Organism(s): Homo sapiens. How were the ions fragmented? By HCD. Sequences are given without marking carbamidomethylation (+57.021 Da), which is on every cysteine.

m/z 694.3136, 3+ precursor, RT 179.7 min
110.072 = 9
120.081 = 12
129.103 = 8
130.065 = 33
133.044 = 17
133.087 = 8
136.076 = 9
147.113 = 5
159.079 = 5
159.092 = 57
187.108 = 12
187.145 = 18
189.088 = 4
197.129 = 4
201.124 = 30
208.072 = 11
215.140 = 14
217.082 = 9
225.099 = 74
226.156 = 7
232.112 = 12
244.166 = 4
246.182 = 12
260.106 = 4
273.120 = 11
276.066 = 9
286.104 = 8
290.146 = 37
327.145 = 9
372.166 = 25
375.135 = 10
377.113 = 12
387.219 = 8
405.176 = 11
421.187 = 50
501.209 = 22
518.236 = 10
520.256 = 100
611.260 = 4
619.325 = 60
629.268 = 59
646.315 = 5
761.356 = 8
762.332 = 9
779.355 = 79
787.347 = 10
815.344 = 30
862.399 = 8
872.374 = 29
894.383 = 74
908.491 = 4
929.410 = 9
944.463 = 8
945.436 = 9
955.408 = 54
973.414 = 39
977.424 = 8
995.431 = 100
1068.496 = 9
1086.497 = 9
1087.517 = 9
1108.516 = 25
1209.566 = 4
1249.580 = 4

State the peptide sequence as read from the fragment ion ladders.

The precursor appears at m/z 694.3136 with charge 3+; its neutral mass is 2079.919 Da.

y series | from C-terminus | start H2O + H+ (19.018):
y2 290.146: +271.128 = a gap that may be D + R (this step gives no order)
y3 421.187: +131.041 = M
y4 520.256: +99.069 = V
y5 619.325: +99.069 = V
y6 779.355: +160.030 = C(+57.02)
y7 894.383: +115.028 = D
y8 995.431: +101.048 = T
y9 1108.516: +113.085 = L/I
y10 1209.566: +101.050 = T
Taking the last y ion from MH+ leaves 871.36 = an open gap

We read the b series from the N-terminus, starting from a proton (1.007):
b2 225.099: +224.092 = a gap that may be H + S (this step gives no order)
b3 372.166: +147.067 = F
b4 501.209: +129.043 = E
b5 629.268: +128.059 = Q
b6 815.344: +186.076 = W
b7 872.374: +57.030 = G
b8 973.414: +101.040 = T
b9 1086.497: +113.083 = L/I

Combined: (224.092 Da)FEQWGTLTDCVVM(271.128 Da). These steps give only the mass of each gap. I and L are not distinguished.

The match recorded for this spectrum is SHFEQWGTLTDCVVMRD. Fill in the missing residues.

SH weighs 224.091, for the gap of 224.092.
RD weighs 271.128, for the gap of 271.128.
The whole peptide comes to 2079.914 Da, against 2079.919 measured.

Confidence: 99%
Assignments: 110.072 -> immonium H, 120.081 -> immonium F, 133.044 -> immonium C(cam), 159.092 -> immonium W, 187.145 -> internal TL-CO, 189.088 -> internal TD-CO, 197.129 -> internal TL-H2O, 215.140 -> internal TL, 217.082 -> internal TD, 225.099 -> b2, 232.112 -> internal CV-CO, 260.106 -> internal CV, 273.120 -> y2-NH3, 276.066 -> internal DC, 290.146 -> y2, 372.166 -> b3, 375.135 -> internal DCV, 377.113 -> internal TDC, 387.219 -> internal VMR, 405.176 -> internal FEQ, 421.187 -> y3, 501.209 -> b4, 520.256 -> y4, 611.260 -> b5-H2O, 619.325 -> y5, 629.268 -> b5, 762.332 -> y6-NH3, 779.355 -> y6, 815.344 -> b6, 872.374 -> b7, 894.383 -> y7, 955.408 -> b8-H2O, 973.414 -> b8, 977.424 -> y8-H2O, 995.431 -> y8, 1068.496 -> b9-H2O, 1086.497 -> b9, 1108.516 -> y9, 1209.566 -> y10